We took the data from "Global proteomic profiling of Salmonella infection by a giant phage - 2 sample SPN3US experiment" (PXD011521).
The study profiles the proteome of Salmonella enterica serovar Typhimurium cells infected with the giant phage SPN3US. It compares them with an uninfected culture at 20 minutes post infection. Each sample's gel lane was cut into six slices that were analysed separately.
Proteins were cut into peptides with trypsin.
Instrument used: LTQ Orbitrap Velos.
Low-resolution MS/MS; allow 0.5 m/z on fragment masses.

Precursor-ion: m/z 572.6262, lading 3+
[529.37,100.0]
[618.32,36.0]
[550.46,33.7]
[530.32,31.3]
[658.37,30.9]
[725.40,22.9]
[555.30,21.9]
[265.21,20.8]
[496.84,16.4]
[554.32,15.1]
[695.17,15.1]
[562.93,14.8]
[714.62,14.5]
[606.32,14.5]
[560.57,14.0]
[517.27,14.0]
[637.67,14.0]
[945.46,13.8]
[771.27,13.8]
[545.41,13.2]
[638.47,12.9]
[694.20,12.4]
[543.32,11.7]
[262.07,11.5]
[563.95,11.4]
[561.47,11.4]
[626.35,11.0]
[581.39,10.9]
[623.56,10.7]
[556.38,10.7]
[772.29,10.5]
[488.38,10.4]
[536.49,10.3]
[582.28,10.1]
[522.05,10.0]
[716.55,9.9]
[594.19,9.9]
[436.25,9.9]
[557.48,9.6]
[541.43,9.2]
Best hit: FYSAIESFLEPAVSR (prob. 90%)
Modifications: none
Elemental formula: C80H118N18O24
Theoretical neutral mass: 1714.8566 Da
Explained intensity: 33%
Cleavages seen: 4 of 14
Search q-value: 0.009
Stretches of unproven order: F1-F8, P11-V13, S14-R15
Fragment assignments:
- y5, 529.37
- y5 isotope, 530.32
- y6, 658.37
- y5(2+), 265.21
- a5, 554.32
- b8, 945.46
- y2, 262.07